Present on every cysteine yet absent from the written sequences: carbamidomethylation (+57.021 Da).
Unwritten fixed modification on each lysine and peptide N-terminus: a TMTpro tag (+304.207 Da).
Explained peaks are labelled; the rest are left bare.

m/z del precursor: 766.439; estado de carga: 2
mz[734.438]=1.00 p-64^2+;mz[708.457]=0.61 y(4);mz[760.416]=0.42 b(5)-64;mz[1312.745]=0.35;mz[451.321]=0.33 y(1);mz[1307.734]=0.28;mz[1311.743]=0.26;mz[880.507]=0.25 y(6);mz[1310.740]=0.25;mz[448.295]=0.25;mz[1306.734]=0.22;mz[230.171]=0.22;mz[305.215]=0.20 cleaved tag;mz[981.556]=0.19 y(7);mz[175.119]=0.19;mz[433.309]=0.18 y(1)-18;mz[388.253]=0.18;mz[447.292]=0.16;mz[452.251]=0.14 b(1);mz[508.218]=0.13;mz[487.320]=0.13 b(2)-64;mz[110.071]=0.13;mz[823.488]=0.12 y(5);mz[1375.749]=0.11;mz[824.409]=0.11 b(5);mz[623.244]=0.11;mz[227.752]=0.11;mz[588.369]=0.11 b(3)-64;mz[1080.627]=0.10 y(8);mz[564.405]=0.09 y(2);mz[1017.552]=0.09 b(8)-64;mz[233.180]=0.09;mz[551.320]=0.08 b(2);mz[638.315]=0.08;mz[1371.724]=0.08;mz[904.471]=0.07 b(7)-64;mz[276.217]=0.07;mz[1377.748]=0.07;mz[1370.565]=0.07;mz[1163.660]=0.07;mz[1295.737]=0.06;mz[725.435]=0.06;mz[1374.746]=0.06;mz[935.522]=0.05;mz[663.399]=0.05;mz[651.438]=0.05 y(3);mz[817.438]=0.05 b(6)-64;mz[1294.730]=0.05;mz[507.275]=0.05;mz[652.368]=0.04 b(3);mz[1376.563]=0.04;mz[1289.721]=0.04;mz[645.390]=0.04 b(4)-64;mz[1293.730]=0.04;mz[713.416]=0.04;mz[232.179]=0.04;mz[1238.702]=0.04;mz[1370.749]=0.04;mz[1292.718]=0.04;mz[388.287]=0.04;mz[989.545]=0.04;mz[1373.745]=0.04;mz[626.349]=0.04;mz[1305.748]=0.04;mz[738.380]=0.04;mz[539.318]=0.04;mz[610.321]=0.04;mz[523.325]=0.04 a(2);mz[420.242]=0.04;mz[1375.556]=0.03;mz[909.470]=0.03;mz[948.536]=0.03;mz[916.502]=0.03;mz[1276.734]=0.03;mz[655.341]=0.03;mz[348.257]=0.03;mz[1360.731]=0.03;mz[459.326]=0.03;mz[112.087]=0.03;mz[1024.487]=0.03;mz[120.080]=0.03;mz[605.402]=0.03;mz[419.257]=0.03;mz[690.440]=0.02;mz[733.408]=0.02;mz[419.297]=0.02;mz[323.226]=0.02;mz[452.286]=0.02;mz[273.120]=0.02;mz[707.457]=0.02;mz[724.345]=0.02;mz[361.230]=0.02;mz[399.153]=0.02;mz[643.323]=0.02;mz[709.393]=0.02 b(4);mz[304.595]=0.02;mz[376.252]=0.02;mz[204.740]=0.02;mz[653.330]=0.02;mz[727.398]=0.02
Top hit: M(ox)VTGN(deam)GSLK
Certainty: 99%
Molecular formula: C53[13C]14H116N12[15N]4O21S; Theoretical neutral mass: 1530.8573 Da; Share of listed intensity explained: 46%; Backbone bonds with an ion: 8 of 8; Source protein: DNA mismatch repair protein Msh6 (MSH6, P52701); Location: 303-311; Organism: Homo sapiens; Order not shown by the fragments: none

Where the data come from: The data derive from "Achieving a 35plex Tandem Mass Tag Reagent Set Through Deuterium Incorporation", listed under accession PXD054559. organism=Homo sapiens. Recorded for this sample: material: cells. Proteolysis was carried out with trypsin. The data were collected using HCD fragmentation.